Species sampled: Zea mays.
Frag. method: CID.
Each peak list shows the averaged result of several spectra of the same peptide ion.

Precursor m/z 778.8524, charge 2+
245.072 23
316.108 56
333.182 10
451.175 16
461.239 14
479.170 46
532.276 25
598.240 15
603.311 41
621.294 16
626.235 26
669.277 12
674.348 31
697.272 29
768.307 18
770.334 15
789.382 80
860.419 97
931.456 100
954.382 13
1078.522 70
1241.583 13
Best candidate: DEAYFAAN[Deamidated]AAAQASR
Confidence: 99%
Elemental formula: C66H97N19O25
Matched intensity: 100%
Peak identities: b2 at 245.072; b3 at 316.108; y3 at 333.182; a4 at 451.175; y4 at 461.239; b4 at 479.170; y5 at 532.276; a5 at 598.240; y6 at 603.311; y12++ at 621.294; b5 at 626.235; a6 at 669.277; y7 at 674.348; b6 at 697.272; b7 at 768.307; precursor-NH3++ at 770.334; y8 at 789.382; y9 at 860.419; y10 at 931.456; b9 at 954.382; y11 at 1078.522; y12 at 1241.583